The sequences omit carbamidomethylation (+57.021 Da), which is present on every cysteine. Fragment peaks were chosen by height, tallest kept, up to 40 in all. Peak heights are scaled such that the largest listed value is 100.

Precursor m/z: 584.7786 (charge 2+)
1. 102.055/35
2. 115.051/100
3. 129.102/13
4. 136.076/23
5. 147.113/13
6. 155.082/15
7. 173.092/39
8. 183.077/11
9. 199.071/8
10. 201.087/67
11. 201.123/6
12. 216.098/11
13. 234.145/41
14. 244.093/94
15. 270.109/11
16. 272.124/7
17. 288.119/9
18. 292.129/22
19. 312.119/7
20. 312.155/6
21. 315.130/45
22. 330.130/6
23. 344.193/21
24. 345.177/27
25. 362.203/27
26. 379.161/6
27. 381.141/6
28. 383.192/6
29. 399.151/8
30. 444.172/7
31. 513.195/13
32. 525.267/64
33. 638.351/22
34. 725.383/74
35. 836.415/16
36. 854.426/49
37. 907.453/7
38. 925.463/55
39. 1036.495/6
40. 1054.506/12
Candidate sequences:
- [+43.0058]-AEAESLYQSK (prob. 0.90)
Modified residues: carbamylation on the N-terminus
Error: +1.6 ppm
Explained intensity: 95%
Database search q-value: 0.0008
Observed mass: 1167.543 Da
Peak identities:
1. 102.055/35 [Imm-E]
2. 115.051/100 [b1]
3. 129.102/13 [y1-H2O]
4. 136.076/23 [Imm-Y]
5. 147.113/13 [y1]
6. 155.082/15 [?]
7. 173.092/39 [internal-EA-CO]
8. 183.077/11 [internal-EA-H2O]
9. 199.071/8 [?]
10. 201.087/67 [internal-EA]
11. 201.123/6 [internal-SL]
12. 216.098/11 [a2]
13. 234.145/41 [y2]
14. 244.093/94 [b2]
15. 270.109/11 [internal-AES-H2O]
16. 272.124/7 [?]
17. 288.119/9 [internal-AES]
18. 292.129/22 [internal-YQ]
19. 312.119/7 [internal-EAE-H2O]
20. 312.155/6 [?]
21. 315.130/45 [b3]
22. 330.130/6 [internal-EAE]
23. 344.193/21 [y3-H2O]
24. 345.177/27 [y3-NH3]
25. 362.203/27 [y3]
26. 379.161/6 [internal-YQS]
27. 381.141/6 [?]
28. 383.192/6 [?]
29. 399.151/8 [?]
30. 444.172/7 [b4]
31. 513.195/13 [b5-H2O]
32. 525.267/64 [y4]
33. 638.351/22 [y5]
34. 725.383/74 [y6]
35. 836.415/16 [y7-H2O]
36. 854.426/49 [y7]
37. 907.453/7 [y8-H2O]
38. 925.463/55 [y8]
39. 1036.495/6 [y9-H2O]
40. 1054.506/12 [y9]

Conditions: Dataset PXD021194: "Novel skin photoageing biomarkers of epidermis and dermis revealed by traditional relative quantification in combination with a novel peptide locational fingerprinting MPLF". Sample organism: Homo sapiens. Conditions of this sample: material: skin epidermis. The proteins were cleaved with trypsin. Fragment spectra were generated by HCD and measured on Q Exactive.